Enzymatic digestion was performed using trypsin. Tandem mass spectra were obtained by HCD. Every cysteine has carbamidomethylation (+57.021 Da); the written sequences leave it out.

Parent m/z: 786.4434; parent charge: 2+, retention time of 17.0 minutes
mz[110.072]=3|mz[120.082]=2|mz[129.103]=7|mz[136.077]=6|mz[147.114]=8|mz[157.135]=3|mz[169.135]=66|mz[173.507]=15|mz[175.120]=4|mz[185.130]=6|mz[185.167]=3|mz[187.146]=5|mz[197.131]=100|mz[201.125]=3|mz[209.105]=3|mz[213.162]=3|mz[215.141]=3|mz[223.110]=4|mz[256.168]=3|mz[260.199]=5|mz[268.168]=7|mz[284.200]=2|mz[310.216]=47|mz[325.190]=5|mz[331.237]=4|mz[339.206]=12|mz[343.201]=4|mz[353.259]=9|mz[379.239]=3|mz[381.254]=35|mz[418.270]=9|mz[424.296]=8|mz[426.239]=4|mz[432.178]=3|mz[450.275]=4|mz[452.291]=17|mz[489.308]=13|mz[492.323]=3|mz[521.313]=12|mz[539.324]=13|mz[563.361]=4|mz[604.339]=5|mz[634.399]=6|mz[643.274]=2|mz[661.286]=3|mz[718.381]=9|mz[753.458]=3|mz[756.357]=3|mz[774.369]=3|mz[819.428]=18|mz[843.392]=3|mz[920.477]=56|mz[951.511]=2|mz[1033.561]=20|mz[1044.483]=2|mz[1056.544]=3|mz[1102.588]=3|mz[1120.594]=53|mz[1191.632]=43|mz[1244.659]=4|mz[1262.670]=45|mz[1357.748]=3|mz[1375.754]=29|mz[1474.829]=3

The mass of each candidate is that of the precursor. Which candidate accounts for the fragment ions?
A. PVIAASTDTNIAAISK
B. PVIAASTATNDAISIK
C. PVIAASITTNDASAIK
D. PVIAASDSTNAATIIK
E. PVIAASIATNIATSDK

C, i.e. PVIAASITTNDASAIK. Matching the b and y ions to the spectrum gives 14 for A, 13 for B, 21 for C, 13 for D and 13 for E.

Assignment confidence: 0.99
Fragment assignments:
| m/z | ion |
|---|---|
| 197.13 | b2 |
| 169.14 | a2 |
| 920.48 | y9 |
| 1120.59 | y11 |
| 310.22 | b3 |
| 1262.67 | y13 |
| 1191.63 | y12 |
| 381.25 | b4 |
| 1375.75 | y14 |
| 1033.56 | y10 |
| 819.43 | y8 |
| 452.29 | b5 |
| 539.32 | b6 |
| 489.31 | y5 |
| 521.31 | b6-H2O |
| 353.26 | a4 |
| 718.38 | y7 |
| 418.27 | y4 |
| 147.11 | y1 |
| 424.30 | a5 |
| 129.10 | y1-H2O |
| 185.13 | internal-IA |
| 634.40 | b7-H2O |
| 604.34 | y6 |
| 187.15 | internal-IT-CO |
| 260.20 | y2 |
| 343.20 | internal-IAAS |
| 331.24 | y3 |
| 1244.66 | y13-H2O |
| 157.14 | internal-IA-CO |
| 256.17 | internal-IAA |
| 213.16 | internal-VI |
| 185.17 | internal-VI-CO |
| 201.13 | internal-SI |
| 1102.59 | y11-H2O |
| 432.18 | internal-TTND |
| 215.14 | internal-IT |
| 753.46 | b8 |
| 1357.75 | y14-H2O |
| 1474.83 | y15 |
| 284.20 | internal-VIA |